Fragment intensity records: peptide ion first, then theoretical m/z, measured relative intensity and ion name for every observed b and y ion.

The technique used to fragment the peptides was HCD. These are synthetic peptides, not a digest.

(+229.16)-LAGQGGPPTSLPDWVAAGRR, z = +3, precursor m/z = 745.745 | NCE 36
    mz[175.119] = 200 (y1)
    mz[194.624] = 10 (y3 2+)
    mz[265.662] = 20 (y5 2+)
    mz[315.196] = 30 (y6 2+)
    mz[343.254] = 180 (b1)
    mz[388.242] = 30 (y3)
    mz[408.235] = 669 (y7 2+)
    mz[414.291] = 90 (b2)
    mz[459.279] = 40 (y4)
    mz[471.313] = 60 (b3)
    mz[514.275] = 220 (y9 2+)
    mz[530.316] = 150 (y5)
    mz[570.817] = 40 (y10 2+)
    mz[599.371] = 140 (b4)
    mz[614.333] = 20 (y11 2+)
    mz[629.384] = 40 (y6)
    mz[656.393] = 130 (b5)
    mz[713.414] = 999 (b6)
    mz[761.910] = 60 (y14 2+)
    mz[790.421] = 40 (y15 2+)
    mz[810.467] = 50 (b7)
    mz[815.464] = 180 (y7)
    mz[818.931] = 60 (y16 2+)
    mz[911.471] = 90 (y18 2+)
    mz[930.490] = 50 (y8)
    mz[946.990] = 140 (y19 2+)
    mz[1008.568] = 60 (b9)
    mz[1027.543] = 230 (y9)
    mz[1031.058] = 90 (b19 2+)
    mz[1095.600] = 130 (b10)
    mz[1140.627] = 20 (y10)
    mz[1208.684] = 100 (b11)
    mz[1227.659] = 30 (y11)
    mz[1420.763] = 110 (b13)
    mz[1425.760] = 20 (y13)

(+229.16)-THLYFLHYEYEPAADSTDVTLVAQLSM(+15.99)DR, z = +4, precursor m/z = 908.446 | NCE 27
    mz[175.119] = 100 (y1)
    mz[290.146] = 100 (y2)
    mz[437.181] = 100 (y3)
    mz[524.213] = 500 (y4)
    mz[571.321] = 100 (b7 2+)
    mz[608.305] = 100 (b12 3+)
    mz[637.297] = 250 (y5)
    mz[655.663] = 50 (b14 3+)
    mz[694.005] = 100 (b15 3+)
    mz[717.374] = 200 (b9 2+)
    mz[723.016] = 100 (b16 3+)
    mz[765.356] = 400 (y6)
    mz[795.041] = 150 (b18 3+)
    mz[798.906] = 150 (b10 2+)
    mz[828.064] = 100 (b19 3+)
    mz[836.393] = 749 (y7)
    mz[861.746] = 350 (b20 3+)
    mz[863.427] = 999 (b11 2+)
    mz[899.441] = 100 (b21 3+)
    mz[935.461] = 549 (y8)
    mz[947.472] = 250 (b13 2+)
    mz[982.991] = 300 (b14 2+)
    mz[1040.504] = 200 (b15 2+)
    mz[1048.546] = 150 (y9)
    mz[1149.593] = 200 (y10)
    mz[1192.058] = 250 (b18 2+)
    mz[1241.592] = 50 (b19 2+)

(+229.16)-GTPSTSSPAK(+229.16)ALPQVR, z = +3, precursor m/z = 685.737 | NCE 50
    mz[175.119] = 949 (y1)
    mz[274.187] = 140 (y2)
    mz[287.192] = 769 (b1)
    mz[342.214] = 50 (y6 2+)
    mz[388.239] = 999 (b2)
    mz[402.246] = 40 (y3)
    mz[485.292] = 20 (b3)
    mz[499.299] = 599 (y4)
    mz[556.361] = 70 (y8 2+)
    mz[572.324] = 300 (b4)
    mz[604.887] = 30 (y9 2+)
    mz[612.383] = 190 (y5)
    mz[673.372] = 220 (b5)
    mz[683.420] = 220 (y6)
    mz[686.895] = 160 (b10 2+)
    mz[722.414] = 60 (b11 2+)
    mz[760.404] = 180 (b6)
    mz[847.436] = 180 (b7)
    mz[1015.526] = 80 (b9)
    mz[1040.678] = 30 (y7)
    mz[1208.768] = 100 (y9)
    mz[1295.800] = 30 (y10)

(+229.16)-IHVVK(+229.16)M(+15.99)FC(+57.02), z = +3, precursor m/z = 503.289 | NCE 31
    mz[179.048] = 450 (y1)
    mz[240.660] = 300 (b2 2+)
    mz[290.194] = 450 (b3 2+)
    mz[326.117] = 270 (y2)
    mz[339.729] = 150 (b4 2+)
    mz[343.254] = 180 (b1)
    mz[465.243] = 30 (y5 2+)
    mz[473.152] = 90 (y3)
    mz[480.313] = 999 (b2)
    mz[514.777] = 30 (y6 2+)
    mz[518.358] = 779 (b5 2+)
    mz[579.382] = 290 (b3)
    mz[583.307] = 10 (y7 2+)
    mz[591.875] = 360 (b6 2+)
    mz[665.409] = 180 (b7 2+)
    mz[678.450] = 40 (b4)
    mz[830.410] = 300 (y4)
    mz[929.479] = 140 (y5)
    mz[1028.547] = 20 (y6)

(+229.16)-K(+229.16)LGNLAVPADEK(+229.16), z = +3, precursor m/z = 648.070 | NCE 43
    mz[294.218] = 60 (b1 2+)
    mz[350.760] = 30 (b2 2+)
    mz[376.276] = 210 (y1)
    mz[379.270] = 90 (b3 2+)
    mz[394.721] = 50 (y5 2+)
    mz[436.292] = 999 (b4 2+)
    mz[492.834] = 699 (b5 2+)
    mz[505.318] = 350 (y2)
    mz[528.352] = 549 (b6 2+)
    mz[577.887] = 50 (b7 2+)
    mz[587.428] = 90 (b1)
    mz[620.345] = 190 (y3)
    mz[691.382] = 200 (y4)
    mz[700.512] = 20 (b2)
    mz[757.534] = 20 (b3)
    mz[788.435] = 420 (y5)
    mz[871.577] = 160 (b4)
    mz[887.504] = 30 (y6)
    mz[958.541] = 10 (y7)
    mz[984.661] = 90 (b5)
    mz[1055.698] = 90 (b6)
    mz[1154.766] = 10 (b7)

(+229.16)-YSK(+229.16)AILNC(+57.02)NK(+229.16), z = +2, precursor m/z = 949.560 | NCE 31
    mz[376.276] = 699 (y1)
    mz[393.234] = 509 (b1)
    mz[490.319] = 490 (y2)
    mz[650.349] = 490 (y3)
    mz[753.447] = 809 (y9 2+)
    mz[764.392] = 799 (y4)
    mz[837.523] = 380 (b3)
    mz[877.476] = 999 (y5)
    mz[908.561] = 599 (b4)
    mz[990.560] = 390 (y6)
    mz[1021.645] = 899 (b5)
    mz[1061.598] = 639 (y7)
    mz[1134.729] = 609 (b6)
    mz[1248.772] = 280 (b7)
    mz[1505.887] = 290 (y9)

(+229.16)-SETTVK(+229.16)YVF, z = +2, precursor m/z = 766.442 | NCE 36
    mz[265.155] = 10 (y2)
    mz[317.202] = 150 (b1)
    mz[446.245] = 270 (b2)
    mz[543.823] = 20 (y7 2+)
    mz[547.292] = 180 (b3)
    mz[552.837] = 879 (b6 2+)
    mz[634.369] = 999 (b7 2+)
    mz[648.340] = 410 (b4)
    mz[683.903] = 599 (b8 2+)
    mz[747.409] = 400 (b5)
    mz[785.476] = 300 (y4)
    mz[884.544] = 100 (y5)
    mz[985.592] = 90 (y6)
    mz[1086.640] = 110 (y7)
    mz[1104.667] = 10 (b6)
    mz[1215.682] = 60 (y8)

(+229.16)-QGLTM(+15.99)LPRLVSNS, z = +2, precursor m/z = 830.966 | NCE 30
    mz[220.093] = 74 (y2)
    mz[307.125] = 74 (y3)
    mz[358.229] = 999 (b1)
    mz[406.193] = 55 (y4)
    mz[415.250] = 278 (b2)
    mz[519.277] = 37 (y5)
    mz[528.334] = 537 (b3)
    mz[571.831] = 240 (b8 2+)
    mz[623.845] = 37 (y11 2+)
    mz[628.373] = 148 (b9 2+)
    mz[629.382] = 333 (b4)
    mz[677.908] = 351 (b10 2+)
    mz[721.424] = 185 (b11 2+)
    mz[772.431] = 629 (y7)
    mz[776.417] = 333 (b5)
    mz[778.445] = 721 (b12 2+)
    mz[885.515] = 278 (y8)
    mz[889.501] = 647 (b6)
    mz[1032.551] = 130 (y9)
    mz[1133.598] = 296 (y10)
    mz[1246.682] = 74 (y11)
    mz[1303.704] = 537 (y12)

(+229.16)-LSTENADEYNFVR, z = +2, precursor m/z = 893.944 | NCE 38
    mz[175.119] = 999 (y1)
    mz[274.187] = 150 (y2)
    mz[343.254] = 799 (b1)
    mz[421.256] = 150 (y3)
    mz[430.286] = 380 (b2)
    mz[531.334] = 190 (b3)
    mz[535.299] = 100 (y4)
    mz[660.377] = 280 (b4)
    mz[698.362] = 350 (y5)
    mz[774.419] = 240 (b5)
    mz[827.405] = 769 (y6)
    mz[845.457] = 140 (b6)
    mz[942.432] = 80 (y7)
    mz[960.484] = 430 (b7)
    mz[1013.469] = 90 (y8)
    mz[1089.526] = 340 (b8)
    mz[1127.512] = 150 (y9)
    mz[1252.589] = 70 (b9)
    mz[1256.554] = 60 (y10)
    mz[1357.602] = 90 (y11)
    mz[1366.632] = 100 (b10)
    mz[1444.634] = 240 (y12)
    mz[1513.701] = 20 (b11)

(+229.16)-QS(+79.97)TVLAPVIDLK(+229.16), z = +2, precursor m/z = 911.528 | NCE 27
    mz[358.229] = 220 (b1)
    mz[376.276] = 250 (y1)
    mz[489.360] = 809 (y2)
    mz[525.227] = 150 (b2)
    mz[604.387] = 150 (y3)
    mz[626.275] = 50 (b3)
    mz[717.471] = 70 (y4)
    mz[725.343] = 310 (b4)
    mz[816.539] = 60 (y5)
    mz[838.427] = 420 (b5)
    mz[909.464] = 739 (b6)
    mz[913.592] = 999 (y6)
    mz[984.629] = 360 (y7)
    mz[1097.713] = 310 (y8)
    mz[1196.782] = 120 (y9)
    mz[1297.829] = 200 (y10)
    mz[1333.697] = 130 (b10)

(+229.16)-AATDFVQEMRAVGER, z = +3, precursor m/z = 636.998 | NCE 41
    mz[175.119] = 519 (y1)
    mz[301.207] = 130 (b1)
    mz[304.162] = 20 (y2)
    mz[344.198] = 20 (y6 2+)
    mz[361.183] = 110 (y3)
    mz[372.244] = 100 (b2)
    mz[409.719] = 200 (y7 2+)
    mz[460.251] = 80 (y4)
    mz[473.292] = 60 (b3)
    mz[531.289] = 190 (y5)
    mz[538.269] = 20 (y9 2+)
    mz[587.803] = 30 (y10 2+)
    mz[588.319] = 999 (b4)
    mz[661.338] = 310 (y11 2+)
    mz[689.853] = 40 (b10 2+)
    mz[718.851] = 20 (y12 2+)
    mz[725.372] = 20 (b11 2+)
    mz[735.387] = 420 (b5)
    mz[769.375] = 30 (y13 2+)
    mz[774.906] = 10 (b12 2+)
    mz[803.416] = 30 (b13 2+)
    mz[804.894] = 50 (y14 2+)
    mz[818.430] = 20 (y7)
    mz[834.456] = 130 (b6)
    mz[867.938] = 60 (b14 2+)
    mz[962.514] = 40 (b7)
    mz[1075.531] = 20 (y9)
    mz[1091.557] = 30 (b8)

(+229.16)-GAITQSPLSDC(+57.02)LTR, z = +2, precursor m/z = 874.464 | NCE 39
    mz[175.119] = 440 (y1)
    mz[276.167] = 90 (y2)
    mz[287.192] = 370 (b1)
    mz[358.229] = 979 (b2)
    mz[389.251] = 80 (y3)
    mz[471.313] = 529 (b3)
    mz[549.281] = 999 (y4)
    mz[572.361] = 270 (b4)
    mz[664.308] = 60 (y5)
    mz[700.419] = 310 (b5)
    mz[751.340] = 60 (y6)
    mz[787.451] = 350 (b6)
    mz[864.424] = 20 (y7)
    mz[961.477] = 180 (y8)
    mz[997.588] = 50 (b8)
    mz[1048.509] = 110 (y9)
    mz[1084.620] = 10 (b9)
    mz[1176.568] = 50 (y10)
    mz[1199.647] = 70 (b10)
    mz[1277.615] = 120 (y11)
    mz[1359.678] = 10 (b11)
    mz[1390.699] = 40 (y12)
    mz[1461.737] = 20 (y13)
    mz[1573.809] = 20 (b13)

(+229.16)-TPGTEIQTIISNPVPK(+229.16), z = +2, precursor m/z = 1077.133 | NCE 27
    mz[331.218] = 210 (b1)
    mz[376.276] = 30 (y1)
    mz[473.328] = 999 (y2)
    mz[485.292] = 10 (b3)
    mz[572.397] = 10 (y3)
    mz[586.340] = 30 (b4)
    mz[669.450] = 260 (y4)
    mz[715.382] = 100 (b5)
    mz[783.493] = 60 (y5)
    mz[828.466] = 80 (b6)
    mz[870.525] = 110 (y6)
    mz[912.027] = 60 (y15 2+)
    mz[956.525] = 80 (b7)
    mz[983.609] = 90 (y7)
    mz[1057.573] = 100 (b8)
    mz[1096.693] = 30 (y8)
    mz[1170.657] = 120 (b9)
    mz[1197.740] = 40 (y9)
    mz[1283.741] = 120 (b10)
    mz[1325.799] = 30 (y10)
    mz[1370.773] = 60 (b11)
    mz[1438.883] = 20 (y11)
    mz[1484.816] = 120 (b12)
    mz[1581.869] = 20 (b13)
    mz[1680.937] = 100 (b14)
    mz[1823.048] = 50 (y15)

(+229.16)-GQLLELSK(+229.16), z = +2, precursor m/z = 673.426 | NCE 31
    mz[287.192] = 260 (b1)
    mz[376.276] = 430 (y1)
    mz[415.250] = 659 (b2)
    mz[463.308] = 659 (y2)
    mz[528.334] = 759 (b3)
    mz[576.392] = 739 (y3)
    mz[641.418] = 699 (b4)
    mz[705.434] = 839 (y4)
    mz[770.461] = 999 (b5)
    mz[818.518] = 709 (y5)
    mz[883.545] = 529 (b6)
    mz[931.603] = 460 (y6)
    mz[970.577] = 260 (b7)
    mz[1059.661] = 150 (y7)